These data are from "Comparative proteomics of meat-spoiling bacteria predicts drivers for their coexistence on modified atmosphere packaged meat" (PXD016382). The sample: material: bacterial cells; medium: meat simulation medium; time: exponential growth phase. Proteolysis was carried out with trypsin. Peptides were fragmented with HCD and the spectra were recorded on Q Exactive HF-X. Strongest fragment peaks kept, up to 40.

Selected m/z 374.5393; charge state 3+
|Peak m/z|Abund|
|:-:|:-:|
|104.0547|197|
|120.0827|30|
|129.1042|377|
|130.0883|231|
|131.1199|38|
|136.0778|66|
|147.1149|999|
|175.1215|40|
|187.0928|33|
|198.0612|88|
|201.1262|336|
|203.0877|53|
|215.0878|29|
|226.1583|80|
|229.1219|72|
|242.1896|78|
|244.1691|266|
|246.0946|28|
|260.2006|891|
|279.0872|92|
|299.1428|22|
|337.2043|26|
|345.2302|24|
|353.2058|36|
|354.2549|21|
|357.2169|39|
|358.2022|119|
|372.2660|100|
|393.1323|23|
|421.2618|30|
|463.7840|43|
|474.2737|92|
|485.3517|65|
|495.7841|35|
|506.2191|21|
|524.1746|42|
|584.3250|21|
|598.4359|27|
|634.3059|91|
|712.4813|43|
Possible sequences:
#1 MM(ox)MNLLKPK, probability 65%
#2 M(ox)MMNLLKPK, probability 20%
#3 MMM(ox)NLLKPK, probability 15%
Too few site-determining ions to place the modification firmly.
Identified fragments (first sequence):
104.0547: imm(M)
129.1042: y1-H2O
130.0883: y1-NH3
147.1149: y1
215.0878: b2-CH4SO
226.1583: y2-H2O
242.1896: int. LK
244.1691: y2
246.0946: int. MN
279.0872: b2
353.2058: precursor-CH4SO+++
354.2549: y3-H2O
372.2660: y3
393.1323: int. M(ox)MN
463.7840: y8-CH4SO++
485.3517: y4
495.7841: y8++
506.2191: int. M(ox)MNL
524.1746: b4
598.4359: y5
712.4813: y6